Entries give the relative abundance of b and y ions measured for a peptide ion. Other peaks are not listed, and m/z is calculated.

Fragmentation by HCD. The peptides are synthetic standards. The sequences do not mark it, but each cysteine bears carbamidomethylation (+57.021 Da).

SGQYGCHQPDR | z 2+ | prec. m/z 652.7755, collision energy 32
387.199 : 100 <y3>
869.368 : 87 <y7>
1032.432 : 52 <y8>
516.719 : 51 <y8²⁺>
273.119 : 46 <b3>
515.257 : 41 <y4>
652.316 : 41 <y5>
175.119 : 38 <y1>
918.352 : 28 <b8>
812.347 : 25 <y6>
609.259 : 17 <y10²⁺>
790.294 : 16 <b7>
145.061 : 15 <b2>
435.188 : 14 <y7²⁺>
580.749 : 8 <y9²⁺>
1130.432 : 8 <b10>
290.146 : 4 <y2>
406.677 : 4 <y6²⁺>
436.183 : 4 <b4>
326.662 : 3 <y5²⁺>
508.206 : 3 <b9²⁺>

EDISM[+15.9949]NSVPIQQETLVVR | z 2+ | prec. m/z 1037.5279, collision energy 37
1182.684 : 100 <y10>
175.119 : 11 <y1>
587.388 : 9 <y5>
1281.753 : 8 <y11>
274.187 : 6 <y2>
972.547 : 6 <y8>
1368.785 : 6 <y12>
245.077 : 5 <b2>
373.256 : 5 <y3>
1482.828 : 5 <y13>
844.489 : 4 <y7>
486.340 : 3 <y4>
716.430 : 3 <y6>

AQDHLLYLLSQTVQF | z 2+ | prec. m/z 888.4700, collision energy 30
954.504 : 100 <b8>
1067.588 : 89 <b9>
294.145 : 60 <y2>
841.420 : 53 <b7>
678.357 : 42 <b6>
565.273 : 27 <b5>
692.367 : 27 <b12²⁺>
1154.620 : 25 <b10>
534.298 : 18 <b9²⁺>
452.189 : 12 <b4>
1282.679 : 12 <b11>
1383.727 : 12 <b12>
166.086 : 9 <y1>
393.213 : 9 <y3>
477.756 : 9 <b8²⁺>
577.814 : 9 <b10²⁺>
1482.795 : 8 <b13>
421.214 : 6 <b7²⁺>
494.261 : 6 <y4>

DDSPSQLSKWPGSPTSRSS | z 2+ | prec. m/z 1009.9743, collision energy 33
875.422 : 100 <y9>
1061.501 : 31 <y10>
1276.628 : 19 <y12>
894.947 : 18 <y17²⁺>
634.315 : 16 <y6>
851.431 : 12 <y16²⁺>
1144.527 : 11 <b10>
743.321 : 9 <b7>
1189.596 : 8 <y11>
778.369 : 7 <y8>
1389.712 : 6 <y13>
630.237 : 5 <b6>
721.348 : 5 <y7>
318.093 : 4 <b3>
830.353 : 4 <b8>
952.461 : 4 <y18²⁺>
231.061 : 3 <b2>
415.146 : 2 <b4>
502.178 : 2 <b5>
759.389 : 2 <y14²⁺>
913.937 : 2 <b17²⁺>
349.183 : 1 <y3>
436.215 : 1 <y4>
695.360 : 1 <y13²⁺>
802.905 : 1 <y15²⁺>
958.448 : 1 <b9>